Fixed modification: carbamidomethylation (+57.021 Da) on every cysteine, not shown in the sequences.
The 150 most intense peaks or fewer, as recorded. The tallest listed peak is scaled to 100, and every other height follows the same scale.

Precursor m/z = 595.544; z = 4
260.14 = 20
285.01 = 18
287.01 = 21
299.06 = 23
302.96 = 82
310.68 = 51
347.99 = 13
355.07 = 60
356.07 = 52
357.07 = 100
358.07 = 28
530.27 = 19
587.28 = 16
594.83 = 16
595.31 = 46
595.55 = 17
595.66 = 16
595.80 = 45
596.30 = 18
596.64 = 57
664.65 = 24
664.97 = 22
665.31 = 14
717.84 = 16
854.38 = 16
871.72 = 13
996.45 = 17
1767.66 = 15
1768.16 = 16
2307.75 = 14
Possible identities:
  MKKPSTSGQNFHSDVDYRGPK (highly likely)
Mods: none | Formula: C102H159N31O33S | Calculated monoisotopic mass: 2378.1437 Da | Share of listed intensity explained: 26% | Bonds covered: 6 of 20 | Organism: Homo sapiens | Neutral mass: 2378.147 Da | Order not fixed by the main ion series: M1-K2, P4-Q9, H12-D16, Y17-K21
Annotation: 310.68 y5(2+) | 587.28 y10(2+) | 717.84 y12(2+) +NF | 996.45 y18(2+) | 664.65 y18(3+) | 260.14 b2 +MK | 530.27 b10(2+) | 595.55 precursor(4+) | 595.80 precursor(4+) 13C

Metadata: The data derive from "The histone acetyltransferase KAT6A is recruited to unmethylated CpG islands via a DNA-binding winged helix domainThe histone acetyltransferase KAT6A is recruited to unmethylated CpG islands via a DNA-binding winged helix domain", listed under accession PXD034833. The sample comes from Homo sapiens. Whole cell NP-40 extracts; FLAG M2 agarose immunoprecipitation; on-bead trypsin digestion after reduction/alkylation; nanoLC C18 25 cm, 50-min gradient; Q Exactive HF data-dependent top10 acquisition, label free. The sample: strain: HEK293; material: cells; extract: FLAG immunoprecipitation. For digestion, trypsin was used. Recorded with HCD fragmentation (instrument: Q Exactive HF).